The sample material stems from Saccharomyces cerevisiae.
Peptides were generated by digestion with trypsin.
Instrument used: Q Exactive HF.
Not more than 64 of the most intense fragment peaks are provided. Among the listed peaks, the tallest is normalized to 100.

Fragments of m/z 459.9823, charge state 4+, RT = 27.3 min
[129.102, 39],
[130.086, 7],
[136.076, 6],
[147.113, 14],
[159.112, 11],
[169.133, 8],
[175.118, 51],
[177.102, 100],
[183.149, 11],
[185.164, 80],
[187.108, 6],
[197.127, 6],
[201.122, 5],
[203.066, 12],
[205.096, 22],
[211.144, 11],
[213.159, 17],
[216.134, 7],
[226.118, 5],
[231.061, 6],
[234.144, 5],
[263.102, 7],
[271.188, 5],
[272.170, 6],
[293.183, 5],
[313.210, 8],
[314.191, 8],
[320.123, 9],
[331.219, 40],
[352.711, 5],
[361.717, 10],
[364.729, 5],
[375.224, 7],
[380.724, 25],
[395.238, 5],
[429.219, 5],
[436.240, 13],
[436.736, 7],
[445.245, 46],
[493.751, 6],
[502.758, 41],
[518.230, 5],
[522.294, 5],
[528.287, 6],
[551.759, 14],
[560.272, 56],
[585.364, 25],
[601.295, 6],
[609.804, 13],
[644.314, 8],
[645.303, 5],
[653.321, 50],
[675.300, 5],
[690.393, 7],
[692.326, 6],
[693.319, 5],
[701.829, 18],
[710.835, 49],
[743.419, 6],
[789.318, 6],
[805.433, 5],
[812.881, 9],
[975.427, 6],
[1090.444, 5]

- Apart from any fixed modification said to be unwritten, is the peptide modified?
  No reportable modification.

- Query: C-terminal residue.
  It is arginine (R).

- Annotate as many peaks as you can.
  * 159.11 = SV-CO internal
* 175.12 = y1
* 177.10 = GF-CO internal
* 185.16 = a2
* 187.11 = SV internal
* 203.07 = DS internal
* 205.10 = GF internal
* 213.16 = b2
* 216.13 = SK internal
* 231.06 = DD internal
* 263.10 = FD internal
* 313.21 = y2-H2O
* 314.19 = y2-NH3
* 320.12 = GFD internal
* 331.22 = y2
* 380.72 = y6²⁺
* 429.22 = y3-NH3
* 436.24 = y7-H2O²⁺
* 436.74 = y7-NH3²⁺
* 445.25 = y7²⁺
* 493.75 = y8-H2O²⁺
* 502.76 = y8²⁺
* 528.29 = y4-NH3
* 551.76 = y9-NH3²⁺
* 560.27 = y9²⁺
* 601.30 = b6-H2O
* 609.80 = y10²⁺
* 644.31 = y11-H2O²⁺
* 653.32 = y11²⁺
* 701.83 = y12-H2O²⁺
* 710.84 = y12²⁺
* 743.42 = y6-NH3
* 812.88 = y14²⁺

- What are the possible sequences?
  VIGFDSVDDESKVDRR
Assignment confidence: 99%
Also possible: -

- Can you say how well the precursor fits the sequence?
  The deviation from the calculated m/z of 459.9826 is -0.7 ppm.

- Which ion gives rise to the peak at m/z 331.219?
  The peak at m/z 331.219 comes from y2, that is, the last 2 residues (RR), charge 1+.

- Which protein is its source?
  AMP deaminase (AMD1, P15274), residues 565 to 580.